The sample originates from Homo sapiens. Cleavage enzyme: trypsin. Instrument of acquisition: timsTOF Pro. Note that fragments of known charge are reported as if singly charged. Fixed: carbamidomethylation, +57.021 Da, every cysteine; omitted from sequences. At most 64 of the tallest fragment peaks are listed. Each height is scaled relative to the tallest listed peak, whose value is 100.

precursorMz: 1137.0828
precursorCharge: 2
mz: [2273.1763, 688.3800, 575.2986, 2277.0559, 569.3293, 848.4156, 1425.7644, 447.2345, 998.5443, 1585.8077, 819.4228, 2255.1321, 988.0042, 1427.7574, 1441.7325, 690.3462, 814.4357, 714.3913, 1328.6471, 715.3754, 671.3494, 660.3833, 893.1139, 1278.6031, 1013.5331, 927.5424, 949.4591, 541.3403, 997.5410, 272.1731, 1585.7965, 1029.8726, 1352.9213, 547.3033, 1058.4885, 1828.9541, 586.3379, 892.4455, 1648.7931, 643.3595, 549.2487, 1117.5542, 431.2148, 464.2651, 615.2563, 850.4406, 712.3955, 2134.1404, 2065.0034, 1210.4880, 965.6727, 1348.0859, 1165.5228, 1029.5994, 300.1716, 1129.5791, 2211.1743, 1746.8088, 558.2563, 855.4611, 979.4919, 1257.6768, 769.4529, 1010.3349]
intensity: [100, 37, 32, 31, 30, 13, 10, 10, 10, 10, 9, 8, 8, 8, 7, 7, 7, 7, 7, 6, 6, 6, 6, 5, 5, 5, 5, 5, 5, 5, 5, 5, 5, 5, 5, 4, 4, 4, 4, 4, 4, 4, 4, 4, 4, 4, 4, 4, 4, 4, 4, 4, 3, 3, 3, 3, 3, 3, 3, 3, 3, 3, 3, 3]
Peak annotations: 272.1731 -> a2+; 300.1716 -> b2+; 547.3033 -> a4+; 549.2487 -> internal FQIC; 575.2986 -> b4+; 688.3800 -> b5+; 848.4156 -> b6+; 1013.5331 -> b17-H2O++; 1117.5542 -> b9+; 1257.6768 -> y11+; 1425.7644 -> y13+; 1585.7965 -> y14+; 2273.1763 -> precursor+
What it could be:
  WIFQICPATETIVENLKPN [probable, 90%]
Elemental formula: C104H161N25O30S; Theoretical neutral mass: 2272.1562 Da; Matched intensity: 42%; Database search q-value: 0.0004; Order not fixed by the main ion series: W1-I2, F3-Q4, P7-A8, E10-N19